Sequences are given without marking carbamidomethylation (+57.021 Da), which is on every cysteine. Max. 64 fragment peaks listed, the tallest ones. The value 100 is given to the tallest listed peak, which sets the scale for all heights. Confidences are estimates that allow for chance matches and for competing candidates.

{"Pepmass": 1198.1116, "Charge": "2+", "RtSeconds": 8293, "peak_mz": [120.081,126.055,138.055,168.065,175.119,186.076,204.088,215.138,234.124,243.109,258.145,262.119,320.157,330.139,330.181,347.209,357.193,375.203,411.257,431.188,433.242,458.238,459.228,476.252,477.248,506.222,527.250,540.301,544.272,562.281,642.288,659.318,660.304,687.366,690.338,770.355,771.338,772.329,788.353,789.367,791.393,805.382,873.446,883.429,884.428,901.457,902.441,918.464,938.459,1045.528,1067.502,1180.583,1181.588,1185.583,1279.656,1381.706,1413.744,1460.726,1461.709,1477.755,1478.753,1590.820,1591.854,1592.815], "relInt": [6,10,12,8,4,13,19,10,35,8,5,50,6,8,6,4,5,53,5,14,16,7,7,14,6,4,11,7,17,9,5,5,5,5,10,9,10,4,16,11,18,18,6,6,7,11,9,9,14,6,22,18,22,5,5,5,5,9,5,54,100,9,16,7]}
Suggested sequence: NFITSNQLPTVIEFTQESAQK
P(correct): 0.99
Molecular formula: C106H167N27O36
Theoretical neutral mass: 2394.2067 Da
Precursor mass error: +0.8 ppm
Intensity explained: 62%
Protein: Protein disulfide-isomerase (DPMN_032325, A0A9D4M3R1)
Measured neutral mass: 2394.209 Da
Annotation:
- 1477.76: y13
- 375.20: b3
- 262.12: b2
- 234.12: a2
- 1067.50: y9
- 1181.59: y10 isotope
- 1180.58: y10
- 791.39: y7
- 805.38: b7
- 544.27: y5-18
- 433.24: y4
- 788.35: b7-17
- 476.25: b4
- 431.19: int(TSNQ)
- 938.46: y8
- 901.46: b8-17
- 690.34: y6
- 215.14: int(IT)
- 562.28: y5
- 918.46: b8
- 1460.73: y13-17
- 1590.82: y14
- 243.11: int(NQ)
- 330.14: int(SNQ)
- 458.24: b4-18
- 459.23: b4-17
- 540.30: int(PTVIE)
- 120.08: imm. F
- 258.15: y2-17
- 357.19: b3-18
- 1279.66: y11
- 660.30: b6-17
- 659.32: b6-18
- 347.21: a3
- 506.22: int(EFTQ)

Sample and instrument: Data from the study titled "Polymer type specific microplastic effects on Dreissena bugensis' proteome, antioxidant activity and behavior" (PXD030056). The sample is from Dreissena rostriformis bugensis. Conditions of this sample: material: digestive gland. The digestion used trypsin. The data come from Q Exactive HF-X.